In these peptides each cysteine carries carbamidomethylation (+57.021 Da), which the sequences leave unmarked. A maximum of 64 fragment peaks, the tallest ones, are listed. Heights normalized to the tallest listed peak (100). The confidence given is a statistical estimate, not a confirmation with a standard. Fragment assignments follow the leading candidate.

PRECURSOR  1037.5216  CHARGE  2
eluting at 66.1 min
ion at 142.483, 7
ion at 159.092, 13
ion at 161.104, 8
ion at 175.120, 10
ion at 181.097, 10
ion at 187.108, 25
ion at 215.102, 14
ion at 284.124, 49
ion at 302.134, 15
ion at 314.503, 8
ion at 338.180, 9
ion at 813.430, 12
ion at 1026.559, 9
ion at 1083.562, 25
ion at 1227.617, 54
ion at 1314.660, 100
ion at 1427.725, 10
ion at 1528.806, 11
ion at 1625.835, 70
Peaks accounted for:
175.120  y1 +R
338.180  y2 +Y
1026.559  y9
1083.562  y10 +G
1227.617  y12 +GS
1314.660  y13 +S
1427.725  y14 +I
1528.806  y15 +T
1625.835  y16 +P
813.430  y16 2+
215.102  b2 +DV
302.134  b3 +S
284.124  b3-H2O
187.108  a2
ID: DVSFPTISGSGPNGAIVHYR - 99%
PTMs: none
Molecular formula: C92H140N26O29
Calculated monoisotopic mass: 2073.0280 Da
Error: +0.3 ppm
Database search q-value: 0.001
Measured neutral mass: 2073.029 Da

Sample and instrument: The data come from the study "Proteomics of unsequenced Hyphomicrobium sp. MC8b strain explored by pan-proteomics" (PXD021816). Sample from Hyphomicrobium sp. MC8b. Digest: trypsin. Acquisition instrument: Q Exactive HF.